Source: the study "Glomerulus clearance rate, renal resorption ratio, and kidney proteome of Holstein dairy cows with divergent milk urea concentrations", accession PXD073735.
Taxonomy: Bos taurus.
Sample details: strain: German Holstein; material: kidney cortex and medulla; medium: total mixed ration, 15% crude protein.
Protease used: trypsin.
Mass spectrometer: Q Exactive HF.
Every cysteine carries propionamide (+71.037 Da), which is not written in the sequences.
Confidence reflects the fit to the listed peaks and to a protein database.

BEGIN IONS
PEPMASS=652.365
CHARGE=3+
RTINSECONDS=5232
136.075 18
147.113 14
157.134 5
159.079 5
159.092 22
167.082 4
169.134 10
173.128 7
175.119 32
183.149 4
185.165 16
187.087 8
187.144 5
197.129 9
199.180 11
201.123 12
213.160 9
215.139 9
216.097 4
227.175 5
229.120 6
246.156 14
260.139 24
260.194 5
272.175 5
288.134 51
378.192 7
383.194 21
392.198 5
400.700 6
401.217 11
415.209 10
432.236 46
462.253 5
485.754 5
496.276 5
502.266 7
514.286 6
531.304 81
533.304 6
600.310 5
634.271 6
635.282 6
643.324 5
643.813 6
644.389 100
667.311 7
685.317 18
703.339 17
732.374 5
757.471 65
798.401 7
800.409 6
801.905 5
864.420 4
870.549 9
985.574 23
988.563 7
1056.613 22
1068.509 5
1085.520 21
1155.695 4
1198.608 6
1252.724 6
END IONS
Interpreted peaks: 159.092 immonium W; 169.134 PV-28 internal; 175.119 y1; 185.165 IV-28 internal; 187.144 IT-28 internal; 197.129 PV internal; 199.180 LL-28 internal; 201.123 DL-28 internal; 213.160 IV internal; 215.139 IT internal; 216.097 TN internal; 227.175 LL internal; 229.120 DL internal; 246.156 y2; 260.139 a2; 288.134 b2; 383.194 PVAD internal; 401.217 b3; 415.209 y3-17; 432.236 y3; 496.276 PVADL internal; 502.266 b4; 514.286 y4-17; 531.304 y4; 644.389 y5; 703.339 b6; 757.471 y6; 870.549 y7; 985.574 y8; 1056.613 y9; 1068.509 b10-17; 1085.520 b10; 1155.695 y10; 1198.608 b11; 1252.724 y11
Assignment: TWITNSPVADLLIVWAR
Conf.: very strong, 99%
Share of listed intensity explained: 78% | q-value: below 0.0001 | Observed mass: 1954.073 Da